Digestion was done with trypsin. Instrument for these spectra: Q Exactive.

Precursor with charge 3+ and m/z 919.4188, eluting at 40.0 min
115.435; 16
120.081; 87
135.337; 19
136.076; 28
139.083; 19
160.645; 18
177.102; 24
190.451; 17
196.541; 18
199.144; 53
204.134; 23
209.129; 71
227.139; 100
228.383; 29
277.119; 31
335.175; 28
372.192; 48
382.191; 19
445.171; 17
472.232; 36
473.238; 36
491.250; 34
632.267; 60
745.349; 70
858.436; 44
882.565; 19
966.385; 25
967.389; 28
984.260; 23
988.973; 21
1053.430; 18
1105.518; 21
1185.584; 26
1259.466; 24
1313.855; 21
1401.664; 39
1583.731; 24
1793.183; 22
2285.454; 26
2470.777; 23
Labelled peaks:
204.134	y2 +GK
335.175	y3 +M
472.232	y4 +H
632.267	y5 +C(+57.02)
745.349	y6 +I
858.436	y7 +I
1185.584	y10 +NNV
1401.664	y12 +SE
988.973	y17(2+)
227.139	b2 +(+26.02)-LS
491.250	b4 +YT
966.385	b8
209.129	b2-18
372.192	b3-18
473.238	b4-18
199.144	a2
277.119	FE internal
445.171	SENN internal
120.081	imm(F)
136.076	imm(Y)
967.389	b8 13C
Match: (+26.02)-LSYTC(+57.02)EEGFEISENNVIIC(+57.02)HMGK 90%
Mods: an acetaldehyde adduct on the N-terminus, carbamidomethylation on C5 and carbamidomethylation on C19; Mass error: +2.0 ppm; Neutral mass: 2755.235 Da; Order not fixed by the main ion series: L1-S2, Y3-T4, C5-E6, E7-G8, F9-I11, S12-E13, N14-V16, G22-K23